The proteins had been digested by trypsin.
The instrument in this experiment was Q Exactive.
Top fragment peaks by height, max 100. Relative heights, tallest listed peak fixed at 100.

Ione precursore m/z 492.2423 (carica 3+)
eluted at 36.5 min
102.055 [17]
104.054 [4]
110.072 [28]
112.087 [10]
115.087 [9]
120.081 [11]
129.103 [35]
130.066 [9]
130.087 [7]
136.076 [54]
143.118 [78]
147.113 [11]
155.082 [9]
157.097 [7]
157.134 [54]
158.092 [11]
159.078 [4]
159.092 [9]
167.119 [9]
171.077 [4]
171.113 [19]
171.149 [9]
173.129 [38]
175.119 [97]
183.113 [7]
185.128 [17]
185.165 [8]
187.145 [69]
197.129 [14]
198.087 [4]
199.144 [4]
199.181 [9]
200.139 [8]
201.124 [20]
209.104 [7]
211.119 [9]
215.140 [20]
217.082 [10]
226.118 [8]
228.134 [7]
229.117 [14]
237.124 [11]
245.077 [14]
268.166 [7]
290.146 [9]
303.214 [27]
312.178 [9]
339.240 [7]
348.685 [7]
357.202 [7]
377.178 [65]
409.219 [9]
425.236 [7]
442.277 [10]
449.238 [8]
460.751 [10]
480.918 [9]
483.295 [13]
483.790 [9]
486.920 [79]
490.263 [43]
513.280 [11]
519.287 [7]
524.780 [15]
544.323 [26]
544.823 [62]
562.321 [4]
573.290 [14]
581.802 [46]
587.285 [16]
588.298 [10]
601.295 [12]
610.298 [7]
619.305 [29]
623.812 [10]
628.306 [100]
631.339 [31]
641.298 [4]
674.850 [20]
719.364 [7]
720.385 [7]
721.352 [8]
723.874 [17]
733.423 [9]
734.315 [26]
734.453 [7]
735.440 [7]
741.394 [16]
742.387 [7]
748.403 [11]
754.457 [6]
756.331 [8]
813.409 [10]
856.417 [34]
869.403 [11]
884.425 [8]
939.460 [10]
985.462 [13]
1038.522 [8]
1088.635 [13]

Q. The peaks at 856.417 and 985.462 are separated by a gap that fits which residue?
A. The residue mass of glutamate (E) is 129.043, which matches the gap of 129.045.

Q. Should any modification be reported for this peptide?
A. No, there is none to report.

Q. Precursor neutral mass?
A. Result 1473.705 Da; calc: (m/z − 1.00728) × 3.

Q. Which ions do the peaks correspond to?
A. 102.055 is Imm-E; 112.087 is Imm-R-NH3; 158.092 is y1-NH3+; 175.119 is y1+; 211.119 is b2-NH3+; 237.124 is y4-NH3++; 290.146 is y2+; 377.178 is y3+; 490.263 is y4+; 513.280 is b5+; 601.295 is y5-H2O+; 610.298 is b6-H2O+; 619.305 is y5+; 628.306 is b6+; 741.394 is b7+; 856.417 is b8+; 985.462 is b9+

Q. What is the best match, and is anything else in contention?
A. ARLGDDLDELSDR
Match probability: 0.99

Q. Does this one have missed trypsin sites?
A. The sequence shows 1: after R2.